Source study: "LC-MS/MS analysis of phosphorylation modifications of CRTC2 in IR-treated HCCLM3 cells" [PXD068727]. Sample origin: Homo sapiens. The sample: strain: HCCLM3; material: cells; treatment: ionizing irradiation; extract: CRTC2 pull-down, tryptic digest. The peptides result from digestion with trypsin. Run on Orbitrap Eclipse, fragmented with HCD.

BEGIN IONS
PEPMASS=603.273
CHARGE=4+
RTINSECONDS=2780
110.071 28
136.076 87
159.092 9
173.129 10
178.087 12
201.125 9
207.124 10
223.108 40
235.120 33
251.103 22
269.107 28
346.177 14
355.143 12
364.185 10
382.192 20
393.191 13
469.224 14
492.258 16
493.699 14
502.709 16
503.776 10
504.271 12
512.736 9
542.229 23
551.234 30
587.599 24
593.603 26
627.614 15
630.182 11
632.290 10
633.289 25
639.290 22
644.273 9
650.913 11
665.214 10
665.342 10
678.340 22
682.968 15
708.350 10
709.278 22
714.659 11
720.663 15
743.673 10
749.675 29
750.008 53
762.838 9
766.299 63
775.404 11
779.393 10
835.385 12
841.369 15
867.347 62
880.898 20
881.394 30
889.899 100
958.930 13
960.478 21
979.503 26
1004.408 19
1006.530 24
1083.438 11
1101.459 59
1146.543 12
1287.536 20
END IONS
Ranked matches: {"YSIMHPGTHVWPHTGPTNC(+119.00)R": "highly likely"}
PTMs: cysteinylation on C19
Molecular formula: C104H152N32O29S3
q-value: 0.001
Protein: Aspartyl/asparaginyl beta-hydroxylase (ASPH, Q12797)
Position in protein: 667-686
Species: Homo sapiens
Observed mass: 2409.063 Da
Labelled peaks:
- 110.071: immonium H
- 136.076: immonium Y
- 159.092: immonium W
- 173.129: int(SI-CO)
- 201.125: int(SI)
- 207.124: int(HP-CO)
- 223.108: a2
- 235.120: int(HP)
- 251.103: b2
- 269.107: int(MH)
- 346.177: b3-H2O
- 355.143: y5²⁺
- 364.185: b3
- 382.192: int(IMH)
- 393.191: int(HPGT)
- 469.224: int(SIMH)
- 492.258: int(PGTHV)
- 493.699: y8-H2O²⁺
- 502.709: y8²⁺
- 512.736: b9²⁺
- 542.229: y9-H2O²⁺
- 551.234: y9²⁺
- 593.603: y15³⁺
- 632.290: b5
- 639.290: y16³⁺
- 644.273: y10²⁺
- 678.340: int(PGTHVW)
- 682.968: y17³⁺
- 709.278: y5
- 720.663: y18³⁺
- 749.675: y19³⁺
- 750.008: y19³⁺ M+1
- 766.299: y6
- 841.369: y14²⁺
- 867.347: y7
- 880.898: y15-H2O²⁺
- 881.394: y15-NH3²⁺
- 889.899: y15²⁺
- 1004.408: y8
- 1101.459: y9
- 1287.536: y10